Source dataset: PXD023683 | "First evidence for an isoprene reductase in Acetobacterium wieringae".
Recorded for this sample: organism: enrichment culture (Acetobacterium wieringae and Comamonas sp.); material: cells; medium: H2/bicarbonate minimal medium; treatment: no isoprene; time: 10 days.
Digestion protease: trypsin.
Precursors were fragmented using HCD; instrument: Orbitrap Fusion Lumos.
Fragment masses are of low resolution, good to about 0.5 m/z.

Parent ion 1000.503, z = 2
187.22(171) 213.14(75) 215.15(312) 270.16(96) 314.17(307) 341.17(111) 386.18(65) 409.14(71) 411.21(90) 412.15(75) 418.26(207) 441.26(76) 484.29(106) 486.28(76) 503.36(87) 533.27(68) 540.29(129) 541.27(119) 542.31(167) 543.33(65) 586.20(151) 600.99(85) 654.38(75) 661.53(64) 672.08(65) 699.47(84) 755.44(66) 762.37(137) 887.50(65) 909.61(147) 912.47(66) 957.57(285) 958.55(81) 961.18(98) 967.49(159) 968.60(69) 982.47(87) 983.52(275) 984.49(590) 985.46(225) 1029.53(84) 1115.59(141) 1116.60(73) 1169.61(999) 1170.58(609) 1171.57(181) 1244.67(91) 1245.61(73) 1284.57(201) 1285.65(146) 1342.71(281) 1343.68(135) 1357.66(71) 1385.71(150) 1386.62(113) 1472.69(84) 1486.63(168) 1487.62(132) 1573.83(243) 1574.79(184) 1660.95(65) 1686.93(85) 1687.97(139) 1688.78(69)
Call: TLVLSTTDPYFTQDGVSR
Posterior probability: 99%
Competing matches: none in contention
Measured neutral mass: 1998.991 Da
Interpreted peaks:
mz,ion
187.22,a2
215.15,b2
314.17,b3
418.26,y4
486.28,a5
533.27,y5
661.53,y6
762.37,y7
909.61,y8
1169.61,y10
1170.58,y10 M+1
1284.57,y11
1285.65,y11 M+1
1385.71,y12
1386.62,y12 M+1
1486.63,y13
1487.62,y13 M+1
1573.83,y14
1574.79,y14 M+1
1686.93,y15